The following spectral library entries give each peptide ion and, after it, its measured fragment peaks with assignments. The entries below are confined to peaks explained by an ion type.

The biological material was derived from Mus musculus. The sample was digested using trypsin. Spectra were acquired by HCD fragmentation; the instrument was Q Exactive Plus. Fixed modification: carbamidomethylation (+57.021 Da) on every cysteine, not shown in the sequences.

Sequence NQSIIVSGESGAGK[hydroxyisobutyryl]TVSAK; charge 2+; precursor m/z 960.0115
147.113,0.09 [y1]
201.124,0.08 [y2-NH3]
226.082,0.27 [b2-NH3]
243.109,0.73 [b2]
305.184,0.18 [y3]
312.131,1.00 [b3-H2O]
313.114,0.07 [b3-NH3]
314.207,0.08 [internal SII]
330.141,0.36 [b3]
404.254,0.06 [y4]
425.216,0.56 [b4-H2O]
443.225,0.12 [b4]
505.300,0.19 [y5]
556.309,0.09 [b5]
719.433,0.07 [y6]
776.457,0.20 [y7]
847.497,0.07 [y8]
904.517,0.11 [y9]
991.543,0.22 [y10]
1120.586,0.06 [y11]
1177.612,0.19 [y12]
1246.628,0.08 [y13-H2O]
1264.634,0.44 [y13]
1363.711,0.33 [y14]
1476.782,0.19 [y15]
Match probability: 90%